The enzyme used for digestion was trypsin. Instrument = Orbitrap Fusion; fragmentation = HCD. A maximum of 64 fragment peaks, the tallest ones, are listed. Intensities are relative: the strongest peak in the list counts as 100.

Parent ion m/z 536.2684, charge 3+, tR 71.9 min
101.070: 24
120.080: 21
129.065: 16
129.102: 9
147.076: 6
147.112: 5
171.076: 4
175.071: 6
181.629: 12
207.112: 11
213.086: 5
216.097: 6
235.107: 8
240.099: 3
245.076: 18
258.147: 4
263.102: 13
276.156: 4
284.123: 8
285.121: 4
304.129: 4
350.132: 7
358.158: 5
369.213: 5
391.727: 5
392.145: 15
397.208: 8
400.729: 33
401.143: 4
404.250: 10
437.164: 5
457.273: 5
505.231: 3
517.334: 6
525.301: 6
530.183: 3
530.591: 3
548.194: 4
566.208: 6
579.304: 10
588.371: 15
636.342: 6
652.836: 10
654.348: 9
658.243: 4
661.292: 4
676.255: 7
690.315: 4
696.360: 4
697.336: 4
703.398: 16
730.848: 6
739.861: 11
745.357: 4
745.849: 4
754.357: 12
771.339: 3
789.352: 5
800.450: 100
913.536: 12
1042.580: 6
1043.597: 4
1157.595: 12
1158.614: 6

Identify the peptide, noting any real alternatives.
  GASSFDELPDALKEK - high

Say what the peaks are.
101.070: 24 a2
120.080: 21 immonium F
129.065: 16 b2
129.102: 9 y1-18
147.076: 6 int(SS-28)
147.112: 5 y1
171.076: 4 unassigned
175.071: 6 int(SS)
181.629: 12 unassigned
207.112: 11 int(SF-28)
213.086: 5 int(PD)
216.097: 6 b3
235.107: 8 int(SF)
240.099: 3 unassigned
245.076: 18 int(DE)
258.147: 4 y2-18
263.102: 13 int(FD)
276.156: 4 y2
284.123: 8 int(PDA)
285.121: 4 b4-18
304.129: 4 unassigned
350.132: 7 int(SFD)
358.158: 5 int(DEL)
369.213: 5 unassigned
391.727: 5 y7-18(2+)
392.145: 15 int(FDE)
397.208: 8 int(LPDA)
400.729: 33 y7(2+)
401.143: 4 unassigned
404.250: 10 y3
437.164: 5 int(SSFD)
457.273: 5 y8(2+)
505.231: 3 int(FDEL)
517.334: 6 y4
525.301: 6 int(PDALK)
530.183: 3 unassigned
530.591: 3 prec-17(3+)
548.194: 4 unassigned
566.208: 6 unassigned
579.304: 10 y10(2+)
588.371: 15 y5
636.342: 6 unassigned
652.836: 10 y11(2+)
654.348: 9 int(PDALKE)
658.243: 4 unassigned
661.292: 4 unassigned
676.255: 7 b7-18
690.315: 4 unassigned
696.360: 4 y12(2+)
697.336: 4 unassigned
703.398: 16 y6
730.848: 6 b14(2+)
739.861: 11 unassigned
745.357: 4 unassigned
745.849: 4 unassigned
754.357: 12 unassigned
771.339: 3 unassigned
789.352: 5 unassigned
800.450: 100 y7
913.536: 12 y8
1042.580: 6 y9
1043.597: 4 unassigned
1157.595: 12 y10
1158.614: 6 unassigned

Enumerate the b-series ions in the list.
b2, b3 and b14.

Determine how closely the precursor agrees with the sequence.
The error is -3.3 ppm relative to the theoretical m/z of 536.2701.

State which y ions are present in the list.
y1, y2, y3, y4, y5, y6, y7, y8, y9, y10, y11 and y12.

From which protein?
Acetyl-coenzyme A carboxylase carboxyl transferase subunit alpha, chloroplastic (CAC3, Q9LD43), residues 590 to 604; number of other genes with the same peptide: 1.